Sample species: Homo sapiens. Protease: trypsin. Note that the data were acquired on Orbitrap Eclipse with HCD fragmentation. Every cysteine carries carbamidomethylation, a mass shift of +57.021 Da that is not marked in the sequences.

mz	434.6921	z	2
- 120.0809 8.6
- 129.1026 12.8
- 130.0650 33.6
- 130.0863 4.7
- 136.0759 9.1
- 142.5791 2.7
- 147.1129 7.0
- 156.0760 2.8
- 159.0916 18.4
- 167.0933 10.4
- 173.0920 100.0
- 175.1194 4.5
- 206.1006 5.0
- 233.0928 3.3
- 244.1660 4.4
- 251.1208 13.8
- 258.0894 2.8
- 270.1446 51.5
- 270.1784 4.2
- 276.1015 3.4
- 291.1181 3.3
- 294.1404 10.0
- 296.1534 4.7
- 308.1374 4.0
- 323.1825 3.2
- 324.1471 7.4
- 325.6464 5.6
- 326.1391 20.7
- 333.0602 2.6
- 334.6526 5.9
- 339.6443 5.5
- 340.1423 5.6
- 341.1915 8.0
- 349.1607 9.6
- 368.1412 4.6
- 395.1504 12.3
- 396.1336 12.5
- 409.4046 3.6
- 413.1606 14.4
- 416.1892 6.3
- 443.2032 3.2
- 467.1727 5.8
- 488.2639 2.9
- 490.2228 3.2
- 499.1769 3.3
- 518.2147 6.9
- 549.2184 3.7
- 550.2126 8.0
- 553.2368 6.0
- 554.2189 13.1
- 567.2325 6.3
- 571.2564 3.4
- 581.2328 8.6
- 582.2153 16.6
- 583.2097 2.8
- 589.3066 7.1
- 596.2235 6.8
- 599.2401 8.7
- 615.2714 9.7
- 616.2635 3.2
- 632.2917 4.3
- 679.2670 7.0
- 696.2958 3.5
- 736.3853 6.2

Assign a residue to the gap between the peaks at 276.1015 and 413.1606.
The gap amounts to 137.0591; the matching residue is histidine (H) at residue mass 137.0589.

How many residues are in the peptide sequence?
7 residues long.

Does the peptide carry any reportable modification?
Yes, report oxidation on M2.

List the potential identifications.
QM(ox)HWPPG [fairly confident, 90%]

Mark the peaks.
159.0916 immonium W | 173.0920 y2 | 258.0894 b2-H2O | 270.1446 y3 | 276.1015 b2 | 291.1181 b4-H2O++ | 296.1534 internal-HW-CO | 324.1471 internal-HW | 339.6443 b5-H2O++ | 349.1607 b3-CH4SO | 395.1504 b3-H2O | 396.1336 b3-NH3 | 413.1606 b3 | 581.2328 b4-H2O | 582.2153 b4-NH3 | 599.2401 b4 | 632.2917 b5-CH4SO | 679.2670 b5-NH3 | 696.2958 b5

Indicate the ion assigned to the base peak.
The annotation at m/z 173.0920 is y2, which stands for the last 2 residues (PG), charge 1+.

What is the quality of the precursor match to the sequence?
The m/z calculates to 434.6922, so the error is -0.1 ppm.

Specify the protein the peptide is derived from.
Adenosine 5'-monophosphoramidase HINT1 (HINT1, P49773), residues 120 to 126.

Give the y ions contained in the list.
y2 and y3.